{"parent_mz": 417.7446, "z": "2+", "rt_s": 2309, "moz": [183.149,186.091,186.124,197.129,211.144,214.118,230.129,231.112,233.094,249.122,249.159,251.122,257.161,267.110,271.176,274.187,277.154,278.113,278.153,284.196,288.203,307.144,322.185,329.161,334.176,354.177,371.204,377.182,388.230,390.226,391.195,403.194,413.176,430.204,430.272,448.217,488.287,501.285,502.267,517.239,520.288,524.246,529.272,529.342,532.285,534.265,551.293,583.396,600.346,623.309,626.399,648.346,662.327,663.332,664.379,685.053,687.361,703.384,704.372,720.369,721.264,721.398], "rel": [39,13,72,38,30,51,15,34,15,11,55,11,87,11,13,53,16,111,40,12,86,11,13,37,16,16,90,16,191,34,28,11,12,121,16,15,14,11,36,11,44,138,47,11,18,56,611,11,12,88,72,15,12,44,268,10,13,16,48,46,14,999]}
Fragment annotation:
- 186.124: int. NV-CO
- 214.118: int. NV
- 249.159: int. LY-CO
- 257.161: y2-NH3
- 274.187: y2
- 277.154: int. LY
- 278.113: int. YN
- 284.196: b3
- 334.176: int. GLY
- 371.204: y3-NH3
- 377.182: int. YNV
- 388.230: y3
- 391.195: int. LYN
- 448.217: int. GLYN
- 534.265: y4-NH3
- 551.293: y4
- 664.379: y5
- 704.372: y6-NH3
- 721.398: y6
Peptide: LGLYNVR
Probability: 0.99
Also possible: none
Modifications: none | Share of listed intensity explained: 68% | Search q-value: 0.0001 | From protein: ADP-ribosylation factor (LMXM_30_2280, E9B229) | Position in protein: 143-149 | Species: Leishmania mexicana | Order taken from the database: V6-R7

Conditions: The specimen is from Leishmania mexicana MHOM/GT/2001/U1103. Sample conditions: strain: MHOM/GT/2001/U1103 Cas9 T7; material: flagellar skeletons (axonemes) of promastigotes; genotype: parental (Cas9 T7); extract: detergent- and salt-insoluble flagellar skeleton fraction. Digestion protease: trypsin. Peptides were fragmented with HCD and the spectra were recorded on Q Exactive.